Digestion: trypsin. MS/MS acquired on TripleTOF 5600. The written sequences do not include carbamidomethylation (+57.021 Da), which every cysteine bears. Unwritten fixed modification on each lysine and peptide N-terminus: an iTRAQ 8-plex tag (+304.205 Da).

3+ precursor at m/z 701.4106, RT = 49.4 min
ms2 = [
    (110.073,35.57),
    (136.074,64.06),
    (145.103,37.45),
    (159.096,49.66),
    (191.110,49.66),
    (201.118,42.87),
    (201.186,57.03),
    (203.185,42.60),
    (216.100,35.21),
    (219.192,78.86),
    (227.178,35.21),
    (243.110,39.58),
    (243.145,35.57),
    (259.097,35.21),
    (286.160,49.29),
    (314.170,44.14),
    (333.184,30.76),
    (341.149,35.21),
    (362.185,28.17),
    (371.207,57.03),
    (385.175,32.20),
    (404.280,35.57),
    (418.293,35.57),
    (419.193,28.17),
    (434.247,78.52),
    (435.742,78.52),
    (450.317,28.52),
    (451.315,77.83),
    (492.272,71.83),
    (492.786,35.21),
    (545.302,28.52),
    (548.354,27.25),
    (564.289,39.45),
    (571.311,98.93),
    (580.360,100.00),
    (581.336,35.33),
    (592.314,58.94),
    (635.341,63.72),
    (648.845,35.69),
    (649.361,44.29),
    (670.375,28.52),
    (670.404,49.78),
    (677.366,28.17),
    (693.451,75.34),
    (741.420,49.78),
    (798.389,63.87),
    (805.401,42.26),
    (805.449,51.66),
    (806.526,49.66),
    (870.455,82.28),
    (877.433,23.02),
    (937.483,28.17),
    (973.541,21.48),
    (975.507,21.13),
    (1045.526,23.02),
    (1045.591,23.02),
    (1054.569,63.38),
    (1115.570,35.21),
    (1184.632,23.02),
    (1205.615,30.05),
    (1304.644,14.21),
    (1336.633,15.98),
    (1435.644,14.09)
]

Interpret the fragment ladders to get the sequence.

With m/z 701.4106 and charge 3+, the precursor has a neutral mass of 2101.210 Da.

y ions, from the C-terminus, starting at water plus a proton (19.018):
y1 451.315: +432.297 = K(+304.21)
y2 580.360: +129.045 = E
y3 693.451: +113.091 = L/I
y4 806.526: +113.075 = L/I
Beyond the last y ion, up to the whole peptide (MH+): 1295.69 = an unread stretch

The b series is read from the N-terminus and starts from a proton (1.007):
b1 434.247: +433.240 = E with the terminal +304.21
b2 571.311: +137.064 = H
b3 670.375: +99.064 = V
b4 741.420: +71.045 = A
b5 870.455: +129.035 = E
b7 1054.569: +184.114 = a gap that may be A + L/I (this step gives no order)

Across the two ladders, b 1054.569 to the complement of y 806.526: 242.13 = a gap that may be E + L/I (this step gives no order)

These steps get as far as EHVAE[184.114][242.13]LLEK, leaving the gaps open. Leu and Ile weigh the same, so both are written L.

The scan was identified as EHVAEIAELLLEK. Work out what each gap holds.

The gap of 184.114 is IA, calculated 184.121.
The gap of 242.13 is EL, calculated 242.127.
The whole peptide comes to 2101.224 Da, against 2101.210 measured.

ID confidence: confident
Marked peaks: 110.073 is imm. H; 286.160 is b2 2+; 314.170 is int. AEI; 371.207 is b4 2+; 434.247 is b1; 435.742 is b5 2+; 451.315 is y1; 492.272 is b6 2+; 571.311 is b2; 580.360 is y2; 592.314 is b8 2+; 648.845 is b9 2+; 670.375 is b3; 693.451 is y3; 741.420 is b4; 806.526 is y4; 870.455 is b5; 1054.569 is b7